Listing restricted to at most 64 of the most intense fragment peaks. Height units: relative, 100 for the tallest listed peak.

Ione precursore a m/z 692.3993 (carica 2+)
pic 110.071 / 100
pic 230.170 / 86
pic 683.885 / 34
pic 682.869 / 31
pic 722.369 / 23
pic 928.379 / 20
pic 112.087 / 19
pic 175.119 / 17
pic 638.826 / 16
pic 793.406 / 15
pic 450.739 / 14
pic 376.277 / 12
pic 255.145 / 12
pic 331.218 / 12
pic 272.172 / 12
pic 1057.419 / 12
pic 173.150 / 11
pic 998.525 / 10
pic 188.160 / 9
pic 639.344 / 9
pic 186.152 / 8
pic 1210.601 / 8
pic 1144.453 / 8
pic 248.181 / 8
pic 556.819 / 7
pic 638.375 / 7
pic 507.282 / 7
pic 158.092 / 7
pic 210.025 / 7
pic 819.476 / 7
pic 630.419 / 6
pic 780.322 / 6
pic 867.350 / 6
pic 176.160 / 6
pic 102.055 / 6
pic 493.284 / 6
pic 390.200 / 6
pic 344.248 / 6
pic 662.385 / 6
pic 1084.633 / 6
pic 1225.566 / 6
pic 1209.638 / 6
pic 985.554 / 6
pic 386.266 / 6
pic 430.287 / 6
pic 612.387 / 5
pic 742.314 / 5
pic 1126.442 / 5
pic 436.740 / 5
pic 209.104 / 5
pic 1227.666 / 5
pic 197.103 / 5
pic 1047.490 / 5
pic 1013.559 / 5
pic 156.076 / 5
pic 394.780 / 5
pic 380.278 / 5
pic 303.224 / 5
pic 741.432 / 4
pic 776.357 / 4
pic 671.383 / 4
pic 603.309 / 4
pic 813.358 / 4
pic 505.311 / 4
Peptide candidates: {"(tmt)-RGAEEQLVPR": 0.99}
Modified residues: a TMT 6/10/11-plex tag on the N-terminus | Chemical formula: C56[13C]4H103N18[15N]O18 | Monoisotopic mass: 1382.7833 Da | Error: +0.5 ppm | Cleavages seen: 7 of 9 | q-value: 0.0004 | From protein: Alpha-1B-glycoprotein (A1BG, Q2KJF1) | Residues: 248-257 | Organism: Bos taurus
Marked peaks: 102.055 -> imm E | 112.087 -> imm R-NH3 | 158.092 -> y(1)-NH3 | 175.119 -> y(1) | 230.170 -> tag ion | 255.145 -> y(2)-NH3 | 272.172 -> y(2) | 386.266 -> b(1) | 450.739 -> b(6) 2+ | 507.282 -> b(7) 2+ | 556.819 -> b(8) 2+ | 612.387 -> y(5) | 683.885 -> precursor-NH3 2+ | 741.432 -> y(6) | 998.525 -> y(9) | 1013.559 -> b(7)

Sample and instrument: Species of origin: Bos taurus. The study asks how the plasma proteome of dairy cows changes during the transition from late pregnancy to early lactation, and whether it differs between over-conditioned (high body condition score) and normal cows. Plasma from 5 cows per group at days -49, +7 and +21 relative to calving was measured by TMT 10plex quantitative proteomics, with a pooled internal standard in each plex. Conditions of this sample: strain: Holstein; material: blood plasma. The proteins had been digested by trypsin. Tandem mass spectra were obtained on Q Exactive Plus.